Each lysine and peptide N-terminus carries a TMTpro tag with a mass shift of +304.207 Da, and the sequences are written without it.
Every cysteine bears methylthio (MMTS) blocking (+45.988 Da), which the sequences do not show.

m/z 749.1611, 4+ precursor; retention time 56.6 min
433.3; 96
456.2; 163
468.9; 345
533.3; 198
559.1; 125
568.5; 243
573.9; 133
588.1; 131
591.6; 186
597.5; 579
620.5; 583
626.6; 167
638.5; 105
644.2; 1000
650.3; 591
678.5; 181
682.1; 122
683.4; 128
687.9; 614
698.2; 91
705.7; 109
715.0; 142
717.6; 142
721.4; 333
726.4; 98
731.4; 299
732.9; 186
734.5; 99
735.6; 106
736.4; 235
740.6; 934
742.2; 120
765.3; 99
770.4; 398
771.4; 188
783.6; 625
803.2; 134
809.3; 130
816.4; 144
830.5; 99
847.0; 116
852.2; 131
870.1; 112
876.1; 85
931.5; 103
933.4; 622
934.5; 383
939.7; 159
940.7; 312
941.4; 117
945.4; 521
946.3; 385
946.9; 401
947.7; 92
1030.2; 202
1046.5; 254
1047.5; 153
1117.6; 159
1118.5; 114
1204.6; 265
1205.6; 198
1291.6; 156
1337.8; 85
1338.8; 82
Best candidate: QKAPLASFNHSSALYSNLSGHR [0.99]
Modified residues: only the fixed ones
Chemical formula: C120[13C]14H211N35[15N]4O38
Monoisotopic mass: 2992.6128 Da
Error: +0.8 ppm
Protein's organism: Homo sapiens
Neutral mass: 2992.615 Da
Residues the ladder does not order: K2-A3, P4-L5, A6-F8, N17-L18, G20-H21
Ion assignments: 783.6 b9++, 933.4 y8+, 687.9 b14+++, 650.3 b13+++, 597.5 b11+++, 770.4 y7+, 934.5 y8+ M+1, 468.9 b3++, 940.7 b21+++, 1204.6 y11+, 1046.5 y9+, 1205.6 y11+ M+1, 771.4 y7+ M+1, 626.6 b12+++, 456.2 y4+, 1117.6 y10+, 1291.6 y12+, 1047.5 y9+ M+1, 715.0 y13++, 573.9 b5++, 852.2 b10++, 683.4 y6+, 847.0 b18+++, 1118.5 y10+ M+1, 726.4 b8++, 433.3 b1+, 876.1 b19+++

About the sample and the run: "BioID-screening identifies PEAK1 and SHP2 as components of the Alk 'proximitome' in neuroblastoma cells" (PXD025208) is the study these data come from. Sample origin: Homo sapiens. Experimental condition: strain: neuroblastoma cell line expressing inducible ALK-BirA*; material: cells; extract: streptavidin pull-down of biotinylated proteins. Digestion of the proteins employed trypsin. The peptide ions were fragmented by CID; the mass spectrometer was Orbitrap Fusion Lumos. MS2 resolution: low (0.5 m/z tolerance).